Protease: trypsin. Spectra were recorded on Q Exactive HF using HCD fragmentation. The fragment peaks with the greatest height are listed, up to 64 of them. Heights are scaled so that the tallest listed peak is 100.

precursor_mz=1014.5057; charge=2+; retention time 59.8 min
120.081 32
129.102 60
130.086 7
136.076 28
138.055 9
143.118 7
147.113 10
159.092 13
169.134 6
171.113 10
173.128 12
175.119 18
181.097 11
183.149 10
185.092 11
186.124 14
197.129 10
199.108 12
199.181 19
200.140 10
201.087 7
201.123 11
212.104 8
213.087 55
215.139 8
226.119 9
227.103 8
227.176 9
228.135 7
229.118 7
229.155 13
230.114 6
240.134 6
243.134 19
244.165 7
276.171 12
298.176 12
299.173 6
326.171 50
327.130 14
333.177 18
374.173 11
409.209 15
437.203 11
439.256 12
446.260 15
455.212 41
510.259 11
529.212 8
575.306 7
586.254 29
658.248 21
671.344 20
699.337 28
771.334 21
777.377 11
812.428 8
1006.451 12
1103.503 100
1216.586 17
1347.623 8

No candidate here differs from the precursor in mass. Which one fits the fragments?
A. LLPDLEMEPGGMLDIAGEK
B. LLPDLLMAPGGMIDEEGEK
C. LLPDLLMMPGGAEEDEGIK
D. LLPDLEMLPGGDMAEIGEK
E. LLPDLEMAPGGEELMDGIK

Result: D, LLPDLEMLPGGDMAEIGEK.

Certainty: 99%
Fragment assignments:
| m/z | ion |
|---|---|
| 147.113 | y1 |
| 333.177 | y3 |
| 446.260 | y4 |
| 575.306 | y5 |
| 777.377 | y7 |
| 1006.451 | y10 |
| 1103.503 | y11 |
| 1216.586 | y12 |
| 1347.623 | y13 |
| 227.176 | b2 |
| 439.256 | b4 |
| 812.428 | b7 |
| 129.102 | y1-H2O |
| 130.086 | y1-NH3 |
| 199.181 | a2 |
| 212.104 | internal-PGG |
| 326.171 | internal-LPD |
| 327.130 | internal-PGGD |
| 374.173 | internal-LEM |
| 455.212 | internal-PDLE |
| 529.212 | internal-PGGDMA |
| 586.254 | internal-PDLEM |
| 699.337 | internal-PDLEML |